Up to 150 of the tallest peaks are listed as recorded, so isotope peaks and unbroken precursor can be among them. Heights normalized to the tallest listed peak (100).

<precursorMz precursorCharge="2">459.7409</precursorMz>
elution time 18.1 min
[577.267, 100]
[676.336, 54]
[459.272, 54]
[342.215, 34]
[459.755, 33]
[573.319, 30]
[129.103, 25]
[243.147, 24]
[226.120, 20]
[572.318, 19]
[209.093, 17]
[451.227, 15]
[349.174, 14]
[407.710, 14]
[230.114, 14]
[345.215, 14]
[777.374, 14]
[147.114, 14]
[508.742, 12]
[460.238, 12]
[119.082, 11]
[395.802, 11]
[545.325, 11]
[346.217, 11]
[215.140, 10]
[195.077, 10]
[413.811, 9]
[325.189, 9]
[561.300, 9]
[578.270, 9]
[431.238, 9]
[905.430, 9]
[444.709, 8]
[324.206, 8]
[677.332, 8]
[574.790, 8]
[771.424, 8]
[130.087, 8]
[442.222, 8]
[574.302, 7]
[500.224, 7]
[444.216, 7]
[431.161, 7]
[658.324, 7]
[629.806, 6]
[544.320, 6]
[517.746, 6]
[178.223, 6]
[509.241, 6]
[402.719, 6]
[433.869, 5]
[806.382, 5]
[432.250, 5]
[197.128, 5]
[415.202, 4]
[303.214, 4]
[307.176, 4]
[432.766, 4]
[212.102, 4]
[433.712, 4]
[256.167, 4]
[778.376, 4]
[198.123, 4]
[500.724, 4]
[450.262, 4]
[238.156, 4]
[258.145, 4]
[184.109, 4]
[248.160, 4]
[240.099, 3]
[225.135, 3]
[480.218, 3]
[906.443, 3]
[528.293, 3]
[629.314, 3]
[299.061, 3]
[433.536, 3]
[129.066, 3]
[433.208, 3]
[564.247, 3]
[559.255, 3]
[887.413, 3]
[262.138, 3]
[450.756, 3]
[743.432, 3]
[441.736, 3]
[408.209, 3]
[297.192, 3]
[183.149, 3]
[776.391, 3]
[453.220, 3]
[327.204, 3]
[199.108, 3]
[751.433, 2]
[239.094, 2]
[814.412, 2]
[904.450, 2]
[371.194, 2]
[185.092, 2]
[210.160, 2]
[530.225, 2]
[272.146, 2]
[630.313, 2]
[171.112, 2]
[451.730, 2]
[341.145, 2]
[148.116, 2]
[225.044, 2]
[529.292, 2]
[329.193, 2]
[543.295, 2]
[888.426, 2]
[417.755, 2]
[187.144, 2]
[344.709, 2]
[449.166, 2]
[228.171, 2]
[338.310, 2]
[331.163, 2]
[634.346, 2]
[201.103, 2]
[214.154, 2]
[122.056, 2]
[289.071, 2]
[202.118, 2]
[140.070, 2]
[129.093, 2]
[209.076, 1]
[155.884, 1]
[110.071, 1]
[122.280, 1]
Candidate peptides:
1. NKVPMSDK, 0.99
Modified residues: none
Calculated monoisotopic mass: 917.4641 Da
Intensity explained: 37%
Backbone bonds with an ion: 7 of 7
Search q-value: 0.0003
Neutral mass: 917.467 Da
Residues the ladder does not order: none
Peak identities: y5 at 577.267, y6 at 676.336, b3 at 342.215, y1-H2O at 129.103, b2 at 243.147, b2-NH3 at 226.120, precursor-NH3 2+ at 451.227, y3 at 349.174, y1 at 147.114, b3-NH3 at 325.189, y5 isotope at 578.270, b3-H2O at 324.206, y1-NH3 at 130.087, int PMSD at 431.161, y6-H2O at 658.324, y7 2+ at 402.719, int VPMS at 415.202, b2-H2O at 225.135, y4 at 480.218, y5-H2O at 559.255, y2 at 262.138, precursor-NH3 2+ isotope at 451.730, y1 isotope at 148.116, y3-H2O at 331.163

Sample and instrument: Digestion of the proteins employed trypsin. The spectra come from Orbitrap Fusion Lumos, and fragmentation was by HCD.